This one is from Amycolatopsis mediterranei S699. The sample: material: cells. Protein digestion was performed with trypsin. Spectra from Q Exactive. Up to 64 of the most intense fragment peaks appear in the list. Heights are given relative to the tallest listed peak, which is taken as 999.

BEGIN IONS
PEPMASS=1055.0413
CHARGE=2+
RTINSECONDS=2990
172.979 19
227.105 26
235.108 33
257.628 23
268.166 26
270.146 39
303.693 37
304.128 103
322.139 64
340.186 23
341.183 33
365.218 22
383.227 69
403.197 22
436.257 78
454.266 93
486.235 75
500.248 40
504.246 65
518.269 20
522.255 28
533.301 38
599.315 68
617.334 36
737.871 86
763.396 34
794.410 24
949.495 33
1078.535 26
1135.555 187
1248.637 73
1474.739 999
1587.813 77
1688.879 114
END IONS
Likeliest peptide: AYSVTLPELGESVTEGTVTR
Probability: 0.99
Also possible: none
Precursor mass error: +2.0 ppm
Bonds covered: 11 of 19
From protein: Dihydrolipoamide acetyltransferase component of pyruvate dehydrogenase complex (RAM_11045, A0A9R0NU52)
Location: 2-21
Species: Amycolatopsis mediterranei
Order not shown by the fragments: A1-Y2, P7-E8, S12-V13, T14-E15, G16-R20
Matched peaks: 235.108 [b2], 304.128 [b3-H2O], 322.139 [b3], 340.186 [internal LPE], 403.197 [b4-H2O], 504.246 [b5-H2O], 522.255 [b5], 533.301 [y5], 617.334 [b6-H2O], 737.871 [y14²⁺], 763.396 [y7], 794.410 [y15²⁺], 949.495 [y9], 1078.535 [y10], 1135.555 [y11], 1248.637 [y12], 1474.739 [y14], 1587.813 [y15], 1688.879 [y16]